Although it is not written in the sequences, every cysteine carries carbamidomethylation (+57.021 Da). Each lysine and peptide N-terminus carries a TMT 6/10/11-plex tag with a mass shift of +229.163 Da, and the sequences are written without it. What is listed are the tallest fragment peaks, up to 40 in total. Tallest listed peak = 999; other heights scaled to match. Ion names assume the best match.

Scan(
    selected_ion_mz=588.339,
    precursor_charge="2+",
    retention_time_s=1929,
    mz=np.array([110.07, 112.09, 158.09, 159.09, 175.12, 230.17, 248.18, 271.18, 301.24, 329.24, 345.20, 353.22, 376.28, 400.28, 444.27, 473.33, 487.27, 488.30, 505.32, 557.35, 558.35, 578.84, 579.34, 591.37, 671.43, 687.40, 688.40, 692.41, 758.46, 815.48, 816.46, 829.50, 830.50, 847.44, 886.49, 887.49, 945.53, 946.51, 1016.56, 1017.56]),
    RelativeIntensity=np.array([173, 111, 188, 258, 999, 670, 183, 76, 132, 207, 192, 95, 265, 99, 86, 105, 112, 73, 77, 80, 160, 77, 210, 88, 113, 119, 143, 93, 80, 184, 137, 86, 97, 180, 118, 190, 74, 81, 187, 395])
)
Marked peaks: 112.09 -> imm. R-NH3; 158.09 -> y1-NH3; 159.09 -> imm. W; 175.12 -> y1; 230.17 -> whole tag; 301.24 -> a1; 329.24 -> b1; 400.28 -> b2; 473.33 -> a3; 558.35 -> b4; 579.34 -> prec-H2O^2; 671.43 -> b5; 758.46 -> b6; 815.48 -> b7; 847.44 -> y8
ID: VATGLSGWR
Certainty: 99%
Other contenders: -
Modifications: only the fixed ones | Formula: C50[13C]4H87N14[15N]O14 | Cleavages seen: 7 of 8 | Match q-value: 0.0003 | Neutral mass: 1174.663 Da

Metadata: Species: Oceanidesulfovibrio marinus. The sample: run type: fraction series; strain: CS1; material: cells. The protein sample was treated with trypsin for digestion. Acquisition: HCD on Q Exactive Plus.